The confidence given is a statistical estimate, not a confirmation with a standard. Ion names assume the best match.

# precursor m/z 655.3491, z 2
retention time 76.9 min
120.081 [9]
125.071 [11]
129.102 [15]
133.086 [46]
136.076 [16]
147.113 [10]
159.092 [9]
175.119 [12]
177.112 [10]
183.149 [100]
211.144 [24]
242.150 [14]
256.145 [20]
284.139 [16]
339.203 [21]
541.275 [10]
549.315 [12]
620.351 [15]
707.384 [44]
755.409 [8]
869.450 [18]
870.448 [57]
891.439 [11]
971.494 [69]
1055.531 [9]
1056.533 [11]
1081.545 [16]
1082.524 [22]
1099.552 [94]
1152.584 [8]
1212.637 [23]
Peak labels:
175.12: y(1)+
549.32: y(4)+
620.35: y(5)+
707.38: y(6)+
870.45: y(7)+
971.49: y(8)+
1099.55: y(9)+
1212.64: y(10)+
211.14: b(2)+
339.20: b(3)+
1081.55: y(9)-H2O+
1082.52: y(9)-NH3+
541.28: y(9)-H2O++
183.15: a(2)+
242.15: internal IQ
120.08: imm. F
136.08: imm. Y
Proposed peptides:
  PIQTYSALNFR 99%
Modified residues: none | Monoisotopic mass: 1308.6826 Da | Bond coverage: 8 of 10 | From protein: Desmin (DES, P17661) | Location: 419-429 | Order not shown by the fragments: L8-F10

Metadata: Source organism: Homo sapiens. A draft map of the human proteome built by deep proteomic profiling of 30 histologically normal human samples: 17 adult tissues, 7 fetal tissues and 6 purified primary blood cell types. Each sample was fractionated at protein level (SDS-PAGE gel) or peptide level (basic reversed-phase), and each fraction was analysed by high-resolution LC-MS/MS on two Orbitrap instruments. Experimental condition: clinical group: histologically normal; time: adult; material: colon; extract: basic reversed-phase peptide fractionation; method: basic reversed-phase fractionation, LTQ Orbitrap Elite; fraction: 09. These are HCD spectra.